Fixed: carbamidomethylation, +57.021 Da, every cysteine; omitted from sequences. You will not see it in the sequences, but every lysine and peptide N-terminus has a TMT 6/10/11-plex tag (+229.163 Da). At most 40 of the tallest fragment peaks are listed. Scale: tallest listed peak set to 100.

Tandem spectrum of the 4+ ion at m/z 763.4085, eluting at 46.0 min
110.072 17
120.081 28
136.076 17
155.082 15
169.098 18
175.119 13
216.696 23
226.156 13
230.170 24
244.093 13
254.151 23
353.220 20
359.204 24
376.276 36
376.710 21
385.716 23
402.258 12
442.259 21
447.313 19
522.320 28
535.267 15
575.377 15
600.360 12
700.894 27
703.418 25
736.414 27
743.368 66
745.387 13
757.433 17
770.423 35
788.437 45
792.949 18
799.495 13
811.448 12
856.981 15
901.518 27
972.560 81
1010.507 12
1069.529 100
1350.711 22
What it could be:
1. TAPTSTIAPGVVMASSPALPTQPAEEAAR, probability 90%
Mods: only the fixed ones
Formula: C129[13C]4H221N34[15N]O44S
Theoretical neutral mass: 3049.5957 Da
Bonds covered: 9 of 28
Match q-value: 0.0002
Source protein: Cyclic AMP-responsive element-binding protein 1 (Creb1, P15337)
Location: 242-270
Organism: Rattus norvegicus
Identified fragments:
  1069.529 y10
  972.560 b8
  743.368 y7
  788.437 b6
  770.423 b6-H2O
  901.518 b7
  230.170 cleaved tag
  254.151 internal-PGV
  1350.711 y13
  353.220 internal-PGVV
  169.098 internal-AP
  155.082 internal-PG
  535.267 y10(2+)
  175.119 y1
  600.360 b4
  402.258 b2

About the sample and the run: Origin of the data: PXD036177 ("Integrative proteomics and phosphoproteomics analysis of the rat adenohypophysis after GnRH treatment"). Species of origin: Rattus norvegicus. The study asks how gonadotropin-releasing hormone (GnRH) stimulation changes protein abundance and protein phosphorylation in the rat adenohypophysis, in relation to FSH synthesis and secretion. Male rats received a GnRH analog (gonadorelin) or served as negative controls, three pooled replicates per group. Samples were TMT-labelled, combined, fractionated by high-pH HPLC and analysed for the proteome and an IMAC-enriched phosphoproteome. Conditions of this sample: material: adenohypophysis; multiplexed conditions: negative control and GnRH (gonadorelin) treated. Cleavage enzyme: trypsin. Instrument and fragmentation method: Q Exactive HF, HCD.